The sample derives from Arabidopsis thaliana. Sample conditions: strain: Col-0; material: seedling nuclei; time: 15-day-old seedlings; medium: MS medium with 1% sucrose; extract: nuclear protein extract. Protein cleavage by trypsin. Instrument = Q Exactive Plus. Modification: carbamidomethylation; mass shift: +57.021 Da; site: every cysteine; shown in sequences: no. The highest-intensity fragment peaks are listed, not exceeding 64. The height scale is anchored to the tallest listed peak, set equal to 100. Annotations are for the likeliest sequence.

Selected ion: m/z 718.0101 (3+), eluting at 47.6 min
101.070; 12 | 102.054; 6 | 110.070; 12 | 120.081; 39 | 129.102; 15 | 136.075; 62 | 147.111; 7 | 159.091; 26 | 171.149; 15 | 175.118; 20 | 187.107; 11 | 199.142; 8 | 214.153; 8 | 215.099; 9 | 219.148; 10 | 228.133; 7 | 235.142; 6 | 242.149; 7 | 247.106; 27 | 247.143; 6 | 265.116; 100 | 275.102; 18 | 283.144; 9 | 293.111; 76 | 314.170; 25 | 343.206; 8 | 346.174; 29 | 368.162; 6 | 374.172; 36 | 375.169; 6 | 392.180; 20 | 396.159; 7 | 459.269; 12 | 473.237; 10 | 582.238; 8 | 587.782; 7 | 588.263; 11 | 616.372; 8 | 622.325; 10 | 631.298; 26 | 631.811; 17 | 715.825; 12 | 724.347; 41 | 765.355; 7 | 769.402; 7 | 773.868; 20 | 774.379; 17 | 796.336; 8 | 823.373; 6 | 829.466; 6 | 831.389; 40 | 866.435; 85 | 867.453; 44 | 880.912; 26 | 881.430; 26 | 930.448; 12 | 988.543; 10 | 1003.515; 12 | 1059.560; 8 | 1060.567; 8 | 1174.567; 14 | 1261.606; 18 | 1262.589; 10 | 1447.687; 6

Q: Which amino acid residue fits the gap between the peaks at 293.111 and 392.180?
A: Peak-to-peak difference 99.069; matches valine (V), residue mass 99.068.

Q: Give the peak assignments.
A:
mz,ion
175.118,y1
346.174,y3
459.269,y4
622.325,y5
769.402,y6
866.435,y7
1003.515,y8
1174.567,y10
587.782,y10²⁺
1261.606,y11
631.298,y11²⁺
1447.687,y12
724.347,y12²⁺
773.868,y13²⁺
831.389,y14²⁺
880.912,y15²⁺
930.448,y16²⁺
293.111,b2
392.180,b3
715.825,y12-NH3²⁺
765.355,y13-NH3²⁺
275.102,b2-H2O
374.172,b3-H2O
473.237,b4-H2O
588.263,b5-H2O
102.054,a1
265.116,a2
171.149,int(VV-CO)
187.107,int(VD-CO)
199.142,int(VV)
215.099,int(VD)
314.170,int(VVD)
396.159,int(SGNH)
110.070,H immonium
120.081,F immonium
136.075,Y immonium
159.091,W immonium

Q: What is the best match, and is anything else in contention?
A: EYVVDVWSGNHPFYLGNR (prob. 0.99)

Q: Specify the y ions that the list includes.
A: y1, y3, y4, y5, y6, y7, y8, y10, y11, y12, y13, y14, y15 and y16.

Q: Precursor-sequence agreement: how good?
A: Using the theoretical m/z of 718.0131, one obtains an error of -4.1 ppm.